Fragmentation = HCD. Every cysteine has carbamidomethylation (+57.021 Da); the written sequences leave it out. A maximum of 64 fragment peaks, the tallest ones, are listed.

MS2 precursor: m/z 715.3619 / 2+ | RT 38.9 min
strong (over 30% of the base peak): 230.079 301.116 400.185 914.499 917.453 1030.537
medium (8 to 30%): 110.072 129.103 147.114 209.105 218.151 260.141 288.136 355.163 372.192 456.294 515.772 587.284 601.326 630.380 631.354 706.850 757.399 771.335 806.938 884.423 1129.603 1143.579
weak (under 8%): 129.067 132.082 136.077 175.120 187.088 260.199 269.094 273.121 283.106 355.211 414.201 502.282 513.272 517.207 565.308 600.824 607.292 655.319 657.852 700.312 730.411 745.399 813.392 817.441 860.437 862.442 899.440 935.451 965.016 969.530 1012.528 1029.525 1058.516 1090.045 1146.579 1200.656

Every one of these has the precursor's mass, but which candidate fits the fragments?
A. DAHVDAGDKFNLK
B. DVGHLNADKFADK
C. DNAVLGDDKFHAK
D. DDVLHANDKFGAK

C
The counts of b and y ions that match are 3 for A, 2 for B, 19 for C and 3 for D.

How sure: confident
Marked peaks: 110.072 (immonium H) | 129.103 (y1-H2O) | 147.114 (y1) | 209.105 (HA internal) | 218.151 (y2) | 230.079 (b2) | 273.121 (a3) | 283.106 (b3-H2O) | 301.116 (b3) | 355.211 (y3) | 372.192 (a4) | 400.185 (b4) | 502.282 (y4) | 513.272 (b5) | 515.772 (y9++) | 565.308 (y10++) | 600.824 (y11++) | 601.326 (y11++ isotope) | 630.380 (y5) | 657.852 (y12++) | 706.850 (prec-NH3++) | 745.399 (y6) | 860.437 (y7) | 899.440 (y8-H2O) | 917.453 (y8) | 1012.528 (y9-H2O) | 1030.537 (y9) | 1129.603 (y10) | 1200.656 (y11)